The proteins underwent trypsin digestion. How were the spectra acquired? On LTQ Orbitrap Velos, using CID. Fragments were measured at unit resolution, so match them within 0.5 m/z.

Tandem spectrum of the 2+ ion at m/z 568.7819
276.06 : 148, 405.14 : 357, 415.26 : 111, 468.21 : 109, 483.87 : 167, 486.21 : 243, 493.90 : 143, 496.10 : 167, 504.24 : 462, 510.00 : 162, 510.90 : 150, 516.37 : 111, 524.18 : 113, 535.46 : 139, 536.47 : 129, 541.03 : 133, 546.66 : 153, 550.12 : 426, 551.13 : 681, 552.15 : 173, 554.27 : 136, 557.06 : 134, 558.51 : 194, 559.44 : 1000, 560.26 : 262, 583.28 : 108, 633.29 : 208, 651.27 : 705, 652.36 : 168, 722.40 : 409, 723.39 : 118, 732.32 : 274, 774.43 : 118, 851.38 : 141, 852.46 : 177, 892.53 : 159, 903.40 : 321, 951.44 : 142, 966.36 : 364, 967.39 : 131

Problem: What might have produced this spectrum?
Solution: GIDEAFVETR
Estimated confidence: very strong

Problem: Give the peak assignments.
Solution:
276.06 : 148 y2, 405.14 : 357 y3, 415.26 : 111 b4, 468.21 : 109 b5-H2O, 483.87 : 167 y8++, 486.21 : 243 b5, 493.90 : 143 ?, 496.10 : 167 ?, 504.24 : 462 y4, 510.00 : 162 ?, 510.90 : 150 ?, 516.37 : 111 ?, 524.18 : 113 ?, 535.46 : 139 ?, 536.47 : 129 ?, 541.03 : 133 ?, 546.66 : 153 ?, 550.12 : 426 ?, 551.13 : 681 ?, 552.15 : 173 ?, 554.27 : 136 ?, 557.06 : 134 ?, 558.51 : 194 ?, 559.44 : 1000 parent-H2O++, 560.26 : 262 ?, 583.28 : 108 ?, 633.29 : 208 b6, 651.27 : 705 y5, 652.36 : 168 y5 13C, 722.40 : 409 y6, 723.39 : 118 y6 13C, 732.32 : 274 b7, 774.43 : 118 ?, 851.38 : 141 y7, 852.46 : 177 ?, 892.53 : 159 ?, 903.40 : 321 ?, 951.44 : 142 ?, 966.36 : 364 y8, 967.39 : 131 y8 13C

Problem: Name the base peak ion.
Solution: The m/z 559.44 peak is parent-H2O++, meaning the whole peptide after loss of water.

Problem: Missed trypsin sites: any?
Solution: None.

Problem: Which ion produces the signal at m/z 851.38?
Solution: Ion y7 is the peak at m/z 851.38: the last 7 residues (EAFVETR), charge 1+.